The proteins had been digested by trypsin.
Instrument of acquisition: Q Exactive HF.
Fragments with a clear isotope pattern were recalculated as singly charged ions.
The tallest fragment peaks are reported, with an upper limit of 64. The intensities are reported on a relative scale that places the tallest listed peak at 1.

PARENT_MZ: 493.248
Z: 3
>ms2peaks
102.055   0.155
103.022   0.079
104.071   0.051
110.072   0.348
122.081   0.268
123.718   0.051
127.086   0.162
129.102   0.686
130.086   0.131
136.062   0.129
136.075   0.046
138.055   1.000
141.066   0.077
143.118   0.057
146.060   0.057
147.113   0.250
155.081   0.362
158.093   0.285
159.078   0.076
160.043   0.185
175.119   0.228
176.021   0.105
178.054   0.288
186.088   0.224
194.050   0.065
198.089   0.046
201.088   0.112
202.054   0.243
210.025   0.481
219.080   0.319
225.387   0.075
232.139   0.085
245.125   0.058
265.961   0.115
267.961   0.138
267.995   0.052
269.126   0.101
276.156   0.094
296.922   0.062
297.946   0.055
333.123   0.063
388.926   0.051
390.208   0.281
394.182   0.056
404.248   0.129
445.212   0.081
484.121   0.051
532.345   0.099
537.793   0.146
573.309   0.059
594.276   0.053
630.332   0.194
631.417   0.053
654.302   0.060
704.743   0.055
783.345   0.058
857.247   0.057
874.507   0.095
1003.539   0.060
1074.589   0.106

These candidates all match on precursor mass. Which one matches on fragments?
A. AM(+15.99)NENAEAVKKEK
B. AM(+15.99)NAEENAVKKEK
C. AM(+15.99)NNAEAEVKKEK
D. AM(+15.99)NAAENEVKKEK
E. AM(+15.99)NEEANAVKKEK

Candidate D: AM(+15.99)NAAENEVKKEK. Matching b and y ions: 9 for A, 11 for B, 9 for C, 13 for D and 9 for E.

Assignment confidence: high, 99%
Peak identities: {"147.113": "y1", "276.156": "y2", "404.248": "y3", "532.345": "y4", "631.417": "y5", "874.507": "y7", "1003.539": "y8", "1074.589": "y9", "537.793": "y9 2+", "573.309": "y10 2+", "630.332": "y11 2+", "219.080": "b2", "333.123": "b3", "129.102": "y1-H2O", "130.086": "y1-NH3", "155.081": "b2-CH4SO", "269.126": "b3-CH4SO", "102.055": "imm. E"}